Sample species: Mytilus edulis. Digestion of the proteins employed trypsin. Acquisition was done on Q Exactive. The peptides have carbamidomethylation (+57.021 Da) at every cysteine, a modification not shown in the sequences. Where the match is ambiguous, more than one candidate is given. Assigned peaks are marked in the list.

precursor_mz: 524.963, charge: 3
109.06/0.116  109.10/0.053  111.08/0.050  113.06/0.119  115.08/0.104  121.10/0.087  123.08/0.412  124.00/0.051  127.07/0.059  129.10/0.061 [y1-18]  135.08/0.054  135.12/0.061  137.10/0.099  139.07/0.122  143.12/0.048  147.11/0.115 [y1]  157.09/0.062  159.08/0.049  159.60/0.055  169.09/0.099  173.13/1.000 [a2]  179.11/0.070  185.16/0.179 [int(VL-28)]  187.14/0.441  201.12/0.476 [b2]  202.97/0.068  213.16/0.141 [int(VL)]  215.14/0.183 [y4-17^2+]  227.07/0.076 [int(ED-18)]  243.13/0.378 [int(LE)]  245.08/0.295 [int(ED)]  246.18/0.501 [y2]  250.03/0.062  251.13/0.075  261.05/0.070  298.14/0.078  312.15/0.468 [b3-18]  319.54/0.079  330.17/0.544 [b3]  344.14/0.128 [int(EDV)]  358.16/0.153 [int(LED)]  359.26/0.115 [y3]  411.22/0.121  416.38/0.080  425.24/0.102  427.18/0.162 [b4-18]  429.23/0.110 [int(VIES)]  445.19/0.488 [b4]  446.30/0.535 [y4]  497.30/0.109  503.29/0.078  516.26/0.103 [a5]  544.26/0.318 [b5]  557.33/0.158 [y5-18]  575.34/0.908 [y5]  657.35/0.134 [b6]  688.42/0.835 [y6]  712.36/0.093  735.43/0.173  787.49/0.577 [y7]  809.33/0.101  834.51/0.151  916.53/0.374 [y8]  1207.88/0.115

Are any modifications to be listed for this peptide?
No, nothing to report.

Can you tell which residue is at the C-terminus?
Lysine, i.e. K.

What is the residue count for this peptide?
14 amino acid residues.

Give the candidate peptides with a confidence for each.
#1 SLEDVLEVIESLVK, 99%

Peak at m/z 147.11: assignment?
What appears at m/z 147.11 is y1, namely the last residue (K), charge 1+.

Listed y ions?
y1, y2, y3, y4, y5, y6, y7 and y8.

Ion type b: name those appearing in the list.
b2, b3, b4, b5 and b6.